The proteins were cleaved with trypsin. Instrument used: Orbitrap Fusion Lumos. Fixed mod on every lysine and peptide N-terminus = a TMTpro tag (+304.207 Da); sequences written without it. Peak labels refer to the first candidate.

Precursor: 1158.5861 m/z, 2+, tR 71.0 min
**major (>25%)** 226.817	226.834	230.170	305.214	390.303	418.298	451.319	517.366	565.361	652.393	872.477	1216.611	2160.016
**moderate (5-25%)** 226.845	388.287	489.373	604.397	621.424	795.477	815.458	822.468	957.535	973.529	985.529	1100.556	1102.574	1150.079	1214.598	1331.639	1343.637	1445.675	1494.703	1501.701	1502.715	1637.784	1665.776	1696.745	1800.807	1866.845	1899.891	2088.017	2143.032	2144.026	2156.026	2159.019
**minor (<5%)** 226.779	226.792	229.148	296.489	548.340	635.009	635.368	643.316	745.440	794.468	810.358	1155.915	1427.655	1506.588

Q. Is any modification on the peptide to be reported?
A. Yes, it has dioxidation on W4.

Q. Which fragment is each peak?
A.
| m/z | ion |
|---|---|
| 418.298 | b1 |
| 517.366 | b2 |
| 652.393 | y3 |
| 451.319 | y1 |
| 565.361 | y2 |
| 305.214 | tag ion |
| 872.477 | y5 |
| 390.303 | a1 |
| 1216.611 | y8 |
| 1100.556 | b6 |
| 1150.079 | precursor-17^2+ |
| 973.529 | y6 |
| 822.468 | b4 |
| 604.397 | b3 |
| 1343.637 | b8 |
| 815.458 | y4 |
| 1214.598 | b7 |
| 985.529 | b5 |
| 1102.574 | y7 |
| 489.373 | a2 |
| 1331.639 | y9 |
| 957.535 | a5 |
| 1494.703 | y10 |
| 1502.715 | b10 M+1 |
| 1501.701 | b10 |
| 1427.655 | b9-17 |
| 794.468 | a4 |
| 635.368 | y3-17 |
| 548.340 | y2-17 |

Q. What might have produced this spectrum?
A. LVSW[Dioxidation]YDNETGYSNK
Confidence in the match: highly likely, 90%
Other contenders: none in contention

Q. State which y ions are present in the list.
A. y1, y2, y3, y4, y5, y6, y7, y8, y9 and y10.